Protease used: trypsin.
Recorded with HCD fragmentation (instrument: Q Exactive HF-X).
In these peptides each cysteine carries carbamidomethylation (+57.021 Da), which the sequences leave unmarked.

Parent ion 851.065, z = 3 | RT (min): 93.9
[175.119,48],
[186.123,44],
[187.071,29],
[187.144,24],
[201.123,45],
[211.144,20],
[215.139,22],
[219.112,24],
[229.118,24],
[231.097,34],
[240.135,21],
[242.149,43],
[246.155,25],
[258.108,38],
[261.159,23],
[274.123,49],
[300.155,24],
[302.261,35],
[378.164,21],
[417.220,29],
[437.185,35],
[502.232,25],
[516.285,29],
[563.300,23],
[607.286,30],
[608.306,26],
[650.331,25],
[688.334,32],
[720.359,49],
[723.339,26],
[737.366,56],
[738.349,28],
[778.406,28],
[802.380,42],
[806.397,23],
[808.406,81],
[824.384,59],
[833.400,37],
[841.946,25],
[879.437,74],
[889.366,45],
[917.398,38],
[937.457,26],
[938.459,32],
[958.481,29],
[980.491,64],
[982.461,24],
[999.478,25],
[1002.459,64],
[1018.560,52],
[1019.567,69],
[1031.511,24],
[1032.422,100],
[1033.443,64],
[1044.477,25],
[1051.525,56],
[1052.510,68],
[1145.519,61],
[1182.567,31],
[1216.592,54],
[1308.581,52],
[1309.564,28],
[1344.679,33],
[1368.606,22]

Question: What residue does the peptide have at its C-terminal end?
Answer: That is arginine (R).

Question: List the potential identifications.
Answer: AAM(ox)QGDLDALLQYIDDNGDVNQR
ID confidence: confident
Other contenders: nothing close

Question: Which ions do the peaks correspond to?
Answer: {"1032.42": "y9", "1002.46": "b10", "1145.52": "y10", "1308.58": "y11", "175.12": "y1", "889.37": "b9", "802.38": "y7", "917.40": "y8", "938.46": "b10-CH4SO", "688.33": "y6", "417.22": "y3", "516.29": "y4", "300.16": "LDA internal"}

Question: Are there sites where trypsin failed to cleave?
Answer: No site was missed.

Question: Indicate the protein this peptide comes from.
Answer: Uncharacterized protein (Esi_0306_0038, D7FWJ1), residues 31 to 53.